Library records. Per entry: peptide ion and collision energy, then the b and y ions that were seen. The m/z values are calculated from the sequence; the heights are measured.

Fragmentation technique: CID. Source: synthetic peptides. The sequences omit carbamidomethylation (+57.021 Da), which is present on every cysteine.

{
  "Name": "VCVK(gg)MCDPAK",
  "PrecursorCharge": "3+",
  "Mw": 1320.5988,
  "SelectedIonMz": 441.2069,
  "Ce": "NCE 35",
  "data": {"147.113": [7, "y1"], "218.150": [2, "y2"], "260.106": [36, "b2"], "295.634": [8, "y5²⁺"], "301.160": [30, "b4²⁺"], "315.203": [77, "y3"], "359.175": [27, "b3"], "361.154": [11, "y6²⁺"], "366.680": [20, "b5²⁺"], "430.230": [30, "y4"], "446.696": [1, "b6²⁺"], "482.223": [26, "y7²⁺"], "504.209": [60, "b7²⁺"], "531.757": [100, "y8²⁺"], "552.735": [1, "b8²⁺"], "588.254": [9, "b9²⁺"], "590.260": [55, "y5"], "601.313": [10, "b4"], "611.773": [39, "y9²⁺"], "721.301": [29, "y6"], "732.353": [6, "b5"]}
}

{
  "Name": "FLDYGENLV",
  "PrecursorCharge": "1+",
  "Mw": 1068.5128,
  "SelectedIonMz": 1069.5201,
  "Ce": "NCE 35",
  "data": {"376.187": [1, "b3"], "531.277": [2, "y5"], "539.250": [1, "b4"], "596.271": [2, "b5"], "694.341": [10, "y6"], "725.314": [13, "b6"], "809.368": [5, "y7"], "839.357": [17, "b7"], "952.441": [100, "b8"]}
}

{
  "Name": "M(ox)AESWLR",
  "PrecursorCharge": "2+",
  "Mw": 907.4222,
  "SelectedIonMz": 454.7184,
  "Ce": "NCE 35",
  "data": {"175.119": [20, "y1"], "219.080": [41, "b2"], "288.203": [28, "y2"], "345.682": [1, "y5²⁺"], "348.122": [44, "b3"], "435.154": [9, "b4"], "474.282": [20, "y3"], "561.314": [77, "y4"], "621.234": [4, "b5"], "690.357": [100, "y5"], "734.318": [12, "b6"], "761.394": [16, "y6"]}
}

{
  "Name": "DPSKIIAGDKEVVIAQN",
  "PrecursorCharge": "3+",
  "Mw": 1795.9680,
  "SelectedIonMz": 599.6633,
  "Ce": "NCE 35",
  "data": {"261.119": [7, "y2"], "332.156": [17, "y3"], "428.214": [6, "b4"], "445.241": [18, "y4"], "450.761": [2, "y8²⁺"], "508.275": [1, "y9²⁺"], "513.285": [20, "b10²⁺"], "536.785": [2, "y10²⁺"], "541.298": [5, "b5"], "544.309": [9, "y5"], "572.304": [2, "y11²⁺"], "577.806": [5, "b11²⁺"], "627.340": [15, "b12²⁺"], "654.382": [8, "b6"], "676.875": [51, "b13²⁺"], "685.388": [1, "y13²⁺"], "725.419": [4, "b7"], "733.417": [79, "b14²⁺"], "749.435": [1, "y14²⁺"], "768.935": [37, "b15²⁺"], "772.420": [2, "y7"], "782.441": [1, "b8"], "792.951": [5, "y15²⁺"], "832.965": [100, "b16²⁺"], "841.478": [2, "y16²⁺"], "897.468": [5, "b9"]}
}

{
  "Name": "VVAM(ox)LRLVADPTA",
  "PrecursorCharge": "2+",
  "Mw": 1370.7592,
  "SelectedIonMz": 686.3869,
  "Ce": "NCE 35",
  "data": {"199.144": [3, "b2"], "270.181": [8, "b3"], "288.155": [46, "y3"], "400.247": [3, "b7²⁺"], "403.182": [38, "y4"], "417.217": [2, "b4"], "449.781": [4, "b8²⁺"], "474.219": [22, "y5"], "478.282": [2, "y9²⁺"], "485.299": [3, "b9²⁺"], "530.301": [5, "b5"], "542.813": [7, "b10²⁺"], "551.800": [1, "y10²⁺"], "573.288": [14, "y6"], "587.318": [6, "y11²⁺"], "591.339": [9, "b11²⁺"], "636.853": [3, "y12²⁺"], "641.863": [70, "b12²⁺"], "799.486": [14, "b7"], "842.473": [7, "y8"], "898.554": [79, "b8"], "955.557": [3, "y9"], "969.591": [77, "b9"], "1084.618": [100, "b10"], "1102.593": [3, "y10"]}
}

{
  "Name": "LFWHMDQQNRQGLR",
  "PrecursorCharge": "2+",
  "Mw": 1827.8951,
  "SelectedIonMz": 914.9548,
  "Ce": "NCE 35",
  "data": {"345.224": [5, "y3"], "436.246": [1, "y7²⁺"], "447.239": [1, "b3"], "473.283": [8, "y4"], "500.276": [10, "y8²⁺"], "557.789": [3, "y9²⁺"], "584.298": [14, "b4"], "600.766": [2, "b9²⁺"], "623.309": [4, "y10²⁺"], "629.384": [3, "y5"], "678.817": [2, "b10²⁺"], "691.839": [8, "y11²⁺"], "715.338": [14, "b5"], "742.846": [2, "b11²⁺"], "743.427": [2, "y6"], "771.357": [8, "b12²⁺"], "784.879": [10, "y12²⁺"], "827.899": [7, "b13²⁺"], "830.365": [98, "b6"], "858.413": [11, "y13²⁺"], "871.486": [17, "y7"], "958.424": [7, "b7"], "999.544": [100, "y8"], "1086.483": [4, "b8"], "1114.571": [3, "y9"], "1200.526": [2, "b9"], "1245.612": [2, "y10"], "1356.627": [8, "b10"], "1484.685": [2, "b11"], "1541.707": [1, "b12"], "1654.791": [11, "b13"]}
}

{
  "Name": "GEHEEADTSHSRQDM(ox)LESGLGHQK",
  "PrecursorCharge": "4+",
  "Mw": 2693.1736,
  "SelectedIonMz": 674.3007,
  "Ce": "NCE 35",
  "data": {"275.171": [4, "y2"], "285.815": [1, "y8³⁺"], "320.182": [4, "y6²⁺"], "323.510": [1, "y9³⁺"], "324.130": [4, "b3"], "327.130": [3, "b6²⁺"], "363.698": [10, "y7²⁺"], "365.144": [3, "b10³⁺"], "372.522": [3, "y10³⁺"], "384.643": [4, "b7²⁺"], "410.864": [3, "y11³⁺"], "412.230": [7, "y3"], "428.220": [4, "y8²⁺"], "435.167": [3, "b8²⁺"], "446.189": [4, "b12³⁺"], "453.173": [4, "b4"], "469.252": [13, "y4"], "478.683": [4, "b9²⁺"], "484.762": [4, "y9²⁺"], "505.584": [4, "y13³⁺"], "527.217": [28, "b14³⁺"], "534.595": [1, "y14³⁺"], "547.213": [6, "b10²⁺"], "558.279": [6, "y10²⁺"], "576.229": [37, "b15³⁺"], "580.281": [22, "y15³⁺"], "582.215": [19, "b5"], "590.729": [10, "b11²⁺"], "609.292": [12, "y16³⁺"], "613.924": [18, "b16³⁺"], "615.793": [15, "y11²⁺"], "639.357": [29, "y6"], "642.974": [91, "y17³⁺"], "653.253": [40, "b6"], "656.938": [100, "b17³⁺"], "679.822": [4, "y12²⁺"], "681.317": [3, "y18³⁺"], "685.948": [6, "b18³⁺"], "704.956": [22, "b19³⁺"], "726.389": [60, "y7"], "732.809": [6, "b13²⁺"], "742.650": [9, "b20³⁺"], "748.010": [19, "y20³⁺"], "757.873": [12, "y13²⁺"], "761.657": [16, "b21³⁺"], "768.279": [31, "b7"], "790.322": [9, "b14²⁺"], "791.024": [40, "y21³⁺"], "801.389": [19, "y14²⁺"], "807.344": [13, "b22³⁺"], "836.710": [21, "y22³⁺"], "850.030": [13, "b23³⁺"], "855.432": [21, "y8"], "863.840": [18, "b15²⁺"], "869.327": [4, "b8"], "869.918": [13, "y15²⁺"], "879.725": [6, "y23³⁺"], "913.434": [4, "y16²⁺"], "920.382": [13, "b16²⁺"], "956.359": [6, "b9"], "963.958": [6, "y17²⁺"], "968.516": [6, "y9"], "984.903": [9, "b17²⁺"], "1056.930": [13, "b19²⁺"], "1093.418": [1, "b10"], "1113.472": [4, "b20²⁺"], "1115.551": [3, "y10"], "1121.511": [3, "y20²⁺"], "1141.983": [4, "b21²⁺"]}
}

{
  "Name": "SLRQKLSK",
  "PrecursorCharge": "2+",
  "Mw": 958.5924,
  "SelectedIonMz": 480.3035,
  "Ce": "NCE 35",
  "data": {"147.113": [7, "y1"], "234.145": [43, "y2"], "347.229": [21, "y3"], "357.224": [21, "b3"], "363.735": [43, "b6²⁺"], "407.251": [29, "b7²⁺"], "613.378": [57, "b5"], "726.462": [100, "b6"], "813.494": [43, "b7"]}
}

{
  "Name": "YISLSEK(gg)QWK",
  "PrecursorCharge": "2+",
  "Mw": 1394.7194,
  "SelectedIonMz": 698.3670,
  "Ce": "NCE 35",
  "data": {"277.155": [22, "b2"], "333.192": [13, "y2"], "364.187": [15, "b3"], "460.235": [14, "y6²⁺"], "461.251": [13, "y3"], "477.271": [2, "b4"], "516.777": [5, "y7²⁺"], "532.275": [2, "b8²⁺"], "560.293": [79, "y8²⁺"], "564.303": [4, "b5"], "616.835": [8, "y9²⁺"], "625.314": [1, "b9²⁺"], "703.389": [12, "y4"], "832.431": [29, "y5"], "919.463": [89, "y6"], "935.483": [11, "b7"], "1032.547": [23, "y7"], "1063.542": [10, "b8"], "1119.579": [100, "y8"], "1232.663": [1, "y9"], "1249.621": [16, "b9"]}
}

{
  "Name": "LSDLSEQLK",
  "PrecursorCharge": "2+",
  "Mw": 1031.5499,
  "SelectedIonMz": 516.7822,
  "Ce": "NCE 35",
  "data": {"147.113": [1, "y1"], "201.123": [25, "b2"], "260.197": [6, "y2"], "316.150": [27, "b3"], "388.255": [7, "y3"], "416.724": [3, "y7²⁺"], "429.234": [21, "b4"], "460.240": [4, "y8²⁺"], "604.330": [81, "y5"], "645.309": [3, "b6"], "717.414": [28, "y6"], "773.368": [5, "b7"], "832.441": [100, "y7"], "886.452": [12, "b8"], "919.473": [31, "y8"]}
}